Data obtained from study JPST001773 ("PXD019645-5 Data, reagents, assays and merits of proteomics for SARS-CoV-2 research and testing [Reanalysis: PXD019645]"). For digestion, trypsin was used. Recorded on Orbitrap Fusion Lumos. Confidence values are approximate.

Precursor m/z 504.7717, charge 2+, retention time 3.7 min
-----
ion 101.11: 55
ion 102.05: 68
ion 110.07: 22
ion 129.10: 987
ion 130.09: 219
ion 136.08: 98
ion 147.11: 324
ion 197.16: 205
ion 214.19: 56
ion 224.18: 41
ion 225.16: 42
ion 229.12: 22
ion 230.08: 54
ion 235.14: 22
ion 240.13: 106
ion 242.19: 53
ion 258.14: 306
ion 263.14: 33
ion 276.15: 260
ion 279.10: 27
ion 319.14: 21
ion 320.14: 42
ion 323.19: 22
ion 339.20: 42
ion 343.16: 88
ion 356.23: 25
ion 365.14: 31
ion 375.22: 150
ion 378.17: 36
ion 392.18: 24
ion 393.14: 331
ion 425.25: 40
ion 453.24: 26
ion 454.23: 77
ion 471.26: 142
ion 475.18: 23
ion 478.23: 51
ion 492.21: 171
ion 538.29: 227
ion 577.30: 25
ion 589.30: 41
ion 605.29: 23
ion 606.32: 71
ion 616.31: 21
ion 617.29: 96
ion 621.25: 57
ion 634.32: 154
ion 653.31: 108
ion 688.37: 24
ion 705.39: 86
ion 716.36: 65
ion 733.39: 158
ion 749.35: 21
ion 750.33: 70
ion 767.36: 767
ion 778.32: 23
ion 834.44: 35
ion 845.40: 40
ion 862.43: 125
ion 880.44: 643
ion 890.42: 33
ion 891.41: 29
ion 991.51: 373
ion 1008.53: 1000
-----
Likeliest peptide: KINDYVEK
Confidence in the match: 0.99
Modifications: none | Formula: C45H73N11O15 | Monoisotopic mass: 1007.5288 Da | Matched intensity: 86% | Observed mass: 1007.529 Da | Residues whose order the peaks leave open: none
Annotation:
m/z 147.11: y1
m/z 276.15: y2
m/z 375.22: y3
m/z 538.29: y4
m/z 653.31: y5
m/z 767.36: y6
m/z 880.44: y7
m/z 242.19: b2
m/z 356.23: b3
m/z 471.26: b4
m/z 634.32: b5
m/z 733.39: b6
m/z 862.43: b7
m/z 129.10: y1-H2O
m/z 130.09: y1-NH3
m/z 258.14: y2-H2O
m/z 749.35: y6-H2O
m/z 750.33: y6-NH3
m/z 224.18: b2-H2O
m/z 225.16: b2-NH3
m/z 339.20: b3-NH3
m/z 453.24: b4-H2O
m/z 454.23: b4-NH3
m/z 616.31: b5-H2O
m/z 617.29: b5-NH3
m/z 716.36: b6-NH3
m/z 845.40: b7-NH3
m/z 101.11: a1
m/z 214.19: a2
m/z 606.32: a5
m/z 705.39: a6
m/z 834.44: a7
m/z 1008.53: p
m/z 229.12: int. VE
m/z 230.08: int. ND
m/z 235.14: int. YV-CO
m/z 263.14: int. YV
m/z 279.10: int. DY
m/z 343.16: int. IND
m/z 378.17: int. DYV
m/z 392.18: int. YVE
m/z 393.14: int. NDY
m/z 492.21: int. NDYV
m/z 102.05: Imm-E
m/z 136.08: Imm-Y